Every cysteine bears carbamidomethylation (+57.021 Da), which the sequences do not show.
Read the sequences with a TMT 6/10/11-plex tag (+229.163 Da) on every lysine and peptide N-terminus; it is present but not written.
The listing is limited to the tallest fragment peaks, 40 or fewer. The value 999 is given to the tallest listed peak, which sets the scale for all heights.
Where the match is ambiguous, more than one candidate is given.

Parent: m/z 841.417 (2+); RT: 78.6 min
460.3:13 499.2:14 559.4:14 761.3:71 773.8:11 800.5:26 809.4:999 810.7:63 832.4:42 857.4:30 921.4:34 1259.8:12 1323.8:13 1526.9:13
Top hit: ESLSDM(ox)ANELTAR
P(correct): 0.90
Modifications: oxidation on M6 | Calculated monoisotopic mass: 1680.8192 Da | Bond coverage: 3 of 12 | Species: Paratrimastix pyriformis | Order taken from the database: E1-L3, S4-D5, M6-E9, L10-R13
Annotation: 761.3 b5 | 832.4 p-H2O++ | 921.4 y8 | 559.4 b3 | 460.3 y4

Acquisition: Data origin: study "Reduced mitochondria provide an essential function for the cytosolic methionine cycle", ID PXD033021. This one is from Paratrimastix pyriformis. The sample: material: cells; tmt channels: differential centrifugation subcellular fractions (LOPIT). The digest was prepared with trypsin. Mass spectrometer Orbitrap Fusion, fragmentation CID. Fragment m/z values are accurate only to about 0.5.